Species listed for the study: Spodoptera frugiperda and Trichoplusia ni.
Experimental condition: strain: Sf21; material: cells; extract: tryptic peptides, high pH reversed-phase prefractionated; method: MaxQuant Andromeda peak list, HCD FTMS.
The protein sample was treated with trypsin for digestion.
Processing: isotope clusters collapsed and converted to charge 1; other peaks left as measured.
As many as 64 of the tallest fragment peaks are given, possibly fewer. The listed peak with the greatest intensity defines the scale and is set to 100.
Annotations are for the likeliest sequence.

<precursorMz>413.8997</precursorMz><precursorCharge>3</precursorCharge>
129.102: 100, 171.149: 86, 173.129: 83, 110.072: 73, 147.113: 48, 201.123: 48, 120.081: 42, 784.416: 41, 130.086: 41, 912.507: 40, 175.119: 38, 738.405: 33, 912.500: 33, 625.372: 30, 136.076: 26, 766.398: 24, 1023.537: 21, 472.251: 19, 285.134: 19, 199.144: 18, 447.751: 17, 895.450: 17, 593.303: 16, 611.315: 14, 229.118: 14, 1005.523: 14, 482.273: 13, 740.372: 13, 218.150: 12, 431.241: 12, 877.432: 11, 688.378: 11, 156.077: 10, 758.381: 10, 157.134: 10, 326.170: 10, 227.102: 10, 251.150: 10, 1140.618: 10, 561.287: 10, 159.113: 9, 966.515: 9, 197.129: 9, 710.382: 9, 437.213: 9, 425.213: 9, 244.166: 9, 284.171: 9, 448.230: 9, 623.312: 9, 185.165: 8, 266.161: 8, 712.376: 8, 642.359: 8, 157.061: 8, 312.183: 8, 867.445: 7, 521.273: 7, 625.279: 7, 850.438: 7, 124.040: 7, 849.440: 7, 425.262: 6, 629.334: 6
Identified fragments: 110.072 imm. H; 120.081 imm. F; 129.102 y1-H2O; 130.086 y1-NH3; 147.113 y1; 171.149 a2; 199.144 b2; 266.161 y2-H2O; 284.171 y2; 326.170 internal VEP; 431.241 y3; 447.751 y7-H2O++; 482.273 internal PLRD; 521.273 y8++; 766.398 internal PLRDFH; 912.507 y7; 1023.537 y8-H2O; 1140.618 y9
Putative peptide: VVEPLRDFHK [99%]
Modified residues: none; Molecular formula: C57H90N16O15; Calculated mass: 1238.6772 Da; Precursor error: +0.1 ppm; Measured neutral mass: 1238.677 Da; Order not shown by the fragments: P4-D7